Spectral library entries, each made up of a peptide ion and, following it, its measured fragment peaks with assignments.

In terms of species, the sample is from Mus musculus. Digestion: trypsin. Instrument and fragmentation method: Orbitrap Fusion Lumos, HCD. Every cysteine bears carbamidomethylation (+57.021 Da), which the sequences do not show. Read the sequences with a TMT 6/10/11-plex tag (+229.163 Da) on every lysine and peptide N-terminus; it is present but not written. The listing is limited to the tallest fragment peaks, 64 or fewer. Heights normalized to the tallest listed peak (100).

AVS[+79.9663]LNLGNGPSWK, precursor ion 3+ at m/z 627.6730
110.071=40 / 120.081=39 / 136.076=17 / 139.087=12 / 141.102=9 / 149.513=9 / 155.082=11 / 157.097=8 /
159.092=9 [imm(W)] / 167.082=18 / 169.134=11 / 175.119=22 / 178.226=16 / 185.092=8 / 197.128=14 / 201.123=17 /
224.103=9 / 227.103=13 / 229.093=10 [int GNG] / 229.167=9 / 230.170=100 [tag ion] / 248.181=22 / 273.212=10 [a_1] / 276.659=14 /
277.697=18 / 301.207=13 [b_1] / 319.204=8 / 376.276=93 [y_1] / 382.747=10 / 400.276=16 [b_2] / 417.254=49 / 469.298=11 [b_3-H3PO4] /
473.329=33 / 482.793=8 / 515.340=8 / 554.387=8 / 562.356=37 [y_2] / 569.844=13 / 572.829=17 / 582.382=22 [b_4-H3PO4] /
604.355=9 / 606.670=9 / 620.408=15 / 636.356=11 / 645.356=13 / 649.390=45 [y_3] / 659.062=8 / 663.368=26 /
674.358=17 / 676.952=11 / 683.355=9 / 692.370=10 / 696.426=46 [b_5-H3PO4] / 706.406=11 / 714.865=12 / 716.397=10 /
734.406=23 / 746.442=19 [y_4] / 757.394=9 / 764.415=25 / 791.003=11 / 794.404=11 [b_5] / 985.505=19 / 988.440=9
Certainty: 99%

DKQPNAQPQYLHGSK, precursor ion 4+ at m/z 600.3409
110.071=23 [imm(H)] / 115.087=6 / 136.076=16 [imm(Y)] / 175.119=3 / 176.160=3 / 178.227=6 / 195.088=4 [int HG] / 212.103=4 [int PN] /
226.119=19 [int QP] / 230.162=3 / 230.170=42 [tag ion] / 247.197=3 / 248.181=12 / 273.212=6 / 283.140=3 [int PNA] / 320.192=4 [y_4-H2O++] /
329.198=21 [y_4++] / 332.867=4 / 345.196=4 [b_1] / 347.875=6 / 351.731=6 [b_2++] / 371.554=6 / 376.276=15 [y_1] / 389.182=6 [int PQY] /
401.763=6 / 411.198=3 [int QPNA] / 415.760=27 [b_3++] / 463.308=17 [y_2] / 502.268=5 [int PQYL] / 502.318=4 [y_3-H2O] / 507.311=4 / 519.326=3 /
520.300=4 / 520.329=64 [y_3] / 521.308=27 [b_5++] / 542.829=9 / 551.805=3 / 556.827=27 [b_6++] / 565.340=14 / 567.688=8 /
572.336=5 / 573.990=3 / 579.827=4 [y_8++] / 606.858=25 / 612.341=5 [b_7-NH3++] / 620.354=4 / 620.856=100 [b_7++] / 657.388=44 [y_4] /
669.381=5 [b_8++] / 677.895=4 / 710.897=3 / 719.414=8 / 724.900=4 [b_9-NH3++] / 733.412=23 [b_9++] / 770.472=9 [y_5] / 792.943=3 /
800.946=6 / 814.944=6 [b_10++] / 830.513=6 [b_3] / 933.535=5 [y_6] / 1041.605=3 [b_5] / 1112.643=8 [b_6] / 1240.702=12 [b_7] / 1484.944=3
Certainty: 99%

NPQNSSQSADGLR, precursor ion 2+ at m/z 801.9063
110.071=4 / 112.087=5 [imm(R-NH3)] / 138.055=6 / 158.092=8 [y_1-NH3] / 173.150=9 / 175.119=36 [y_1] / 176.160=7 / 178.223=41 /
186.153=5 / 226.119=12 [int PQ] / 230.170=82 [tag ion] / 247.197=5 / 248.181=8 / 259.174=4 / 310.187=4 / 313.682=4 /
316.218=32 [a_1] / 328.197=11 [y_3-NH3] / 340.161=8 [int PQN] / 344.213=74 [b_1] / 344.249=6 / 345.225=100 [y_3] / 376.276=5 / 386.271=4 /
427.194=4 [int PQNS] / 441.266=5 [b_2] / 456.729=6 / 460.252=4 [y_4] / 473.329=5 / 541.330=4 [a_3] / 552.299=6 [b_3-NH3] / 569.325=8 [b_3] /
618.322=5 [y_6] / 642.286=4 [int PQNSSQ] / 683.367=9 [b_4] / 730.906=15 / 742.404=5 [a_5] / 744.405=8 / 752.918=25 / 761.924=12 /
770.401=5 [b_5] / 793.393=10 [prec-NH3++] / 833.411=8 [y_8] / 839.424=5 [b_6-H2O] / 857.429=5 [b_6] / 915.379=7 / 920.444=7 [y_9] / 985.487=6 [b_7] /
1034.487=14 [y_10] / 1072.526=7 [b_8] / 1145.523=6 [y_11-NH3] / 1241.577=10 / 1258.586=17 [b_10] / 1259.598=72 [y_12] / 1315.610=5 [b_11] / 1356.612=4 /
1373.639=10 / 1427.666=5 / 1428.650=6 / 1429.661=7 / 1431.658=4 / 1444.678=5 / 1445.677=23 / 1447.686=20
Certainty: 99%

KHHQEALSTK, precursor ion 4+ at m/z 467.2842
110.071=29 [imm(H)] / 157.133=4 / 173.150=6 / 175.119=14 / 178.221=10 / 230.170=39 [tag ion] / 258.109=5 [int QE] / 266.125=6 [int HQ] /
278.522=9 / 280.221=7 / 287.854=8 [b_3+++] / 293.529=24 / 294.218=8 [b_1++] / 312.119=4 / 321.208=16 / 329.146=6 [int QEA] /
330.540=46 [b_4+++] / 348.750=37 / 358.547=8 / 362.748=71 [b_2++] / 364.223=15 / 367.879=11 / 373.554=45 [b_5+++] / 376.276=57 [y_1] /
382.232=4 / 391.559=6 / 393.790=4 / 397.233=19 [b_6+++] / 409.282=9 / 414.597=4 / 414.930=5 / 417.280=57 /
418.253=6 / 418.727=11 / 420.600=9 / 420.934=9 / 428.603=11 / 428.932=30 / 429.783=6 / 431.277=100 [b_3++] /
434.607=87 / 435.270=6 / 439.791=8 / 440.611=26 / 444.257=10 / 477.324=46 [y_2] / 481.272=4 / 481.309=8 /
487.308=4 / 495.306=27 [b_4++] / 528.335=12 / 545.830=17 / 559.828=51 [b_5++] / 564.356=86 [y_3] / 572.841=6 / 573.346=8 /
574.347=8 / 581.349=14 / 587.429=11 [b_1] / 595.346=29 [b_6++] / 677.439=20 [y_4] / 696.492=6 [a_2] / 724.488=14 [b_2] / 748.477=11 [y_5]
Certainty: 99%

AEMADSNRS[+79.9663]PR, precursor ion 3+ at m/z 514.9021
112.087=10 [imm(R-NH3)] / 115.087=5 / 158.092=8 [y_1-NH3] / 175.119=54 [y_1] / 178.225=13 / 198.135=9 / 230.170=33 [tag ion] / 248.181=5 /
254.161=5 [y_2-H2O] / 255.145=10 [y_2-NH3] / 272.172=100 [y_2] / 273.213=7 [a_1] / 301.208=9 [b_1] / 323.736=7 / 329.193=6 / 337.734=4 /
340.684=5 / 341.194=8 [y_3-H3PO4] / 349.689=45 [y_6-H3PO4++] / 358.694=19 / 361.183=15 / 402.255=6 [a_2] / 427.206=8 / 430.250=45 [b_2] /
453.240=4 / 467.979=7 / 476.240=7 / 481.937=20 / 481.987=35 / 482.244=77 [prec-H3PO4+++] / 482.270=46 / 487.942=7 /
487.990=16 / 488.247=58 / 488.274=15 / 508.241=4 [y_9-H3PO4++] / 533.297=6 [a_3] / 538.772=7 / 542.314=9 / 552.769=13 [b_8++] /
558.384=5 / 561.291=34 [b_3] / 572.762=5 [y_10-H3PO4++] / 573.283=6 / 582.288=13 / 587.280=34 [b_9-H3PO4++] / 596.286=6 / 622.270=8 /
632.328=18 [b_4] / 635.845=4 / 643.840=6 / 643.913=7 / 644.298=6 / 644.340=11 / 644.415=7 / 644.804=7 /
645.417=7 / 681.343=7 / 747.355=51 [b_5] / 796.370=8 / 834.386=7 [b_6] / 867.406=7 / 948.427=6 [b_7] / 965.456=10
Certainty: 99%

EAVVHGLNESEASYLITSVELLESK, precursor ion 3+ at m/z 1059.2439
110.071=20 [imm(H)] / 120.081=13 / 136.076=16 [imm(Y)] / 138.055=40 / 168.066=11 / 169.097=12 / 171.076=8 / 175.119=9 /
178.227=21 / 183.113=9 / 204.087=11 / 213.087=9 / 227.103=9 / 230.170=100 [tag ion] / 241.082=9 / 244.093=8 [int NE] /
248.181=26 / 274.092=10 / 310.103=9 / 343.254=10 / 369.230=9 / 376.276=42 [y_1] / 383.227=16 [b_5++] / 411.738=36 [b_6++] /
430.250=16 [b_2] / 463.309=50 [y_2] / 473.330=15 / 489.361=10 / 501.324=11 [a_3] / 525.301=31 [b_8++] / 529.320=49 [b_3] / 589.824=40 [b_9++] /
592.352=32 [y_3] / 600.391=12 [a_4] / 609.867=16 / 624.334=12 [b_10-H2O++] / 628.388=58 [b_4] / 633.338=19 [b_10++] / 656.001=9 / 659.400=12 /
684.363=10 / 688.854=9 [b_11-H2O++] / 689.353=18 [b_11-NH3++] / 697.862=35 [b_11++] / 705.436=30 [y_4] / 724.376=11 [b_12-H2O++] / 733.380=47 [b_12++] / 760.442=21 /
760.942=28 / 765.449=25 [b_5] / 767.890=81 [b_13-H2O++] / 776.897=33 [b_13++] / 816.984=8 / 818.519=13 [y_5] / 822.469=23 [b_6] / 849.423=11 [b_14-H2O++] /
849.924=17 [b_14-H2O++ iso1] / 935.554=12 [b_7] / 947.562=20 [y_6] / 1002.351=8 / 1046.630=10 [y_7] / 1133.664=14 [y_8] / 1234.712=26 [y_9] / 1347.806=12 [y_10]
Certainty: 99%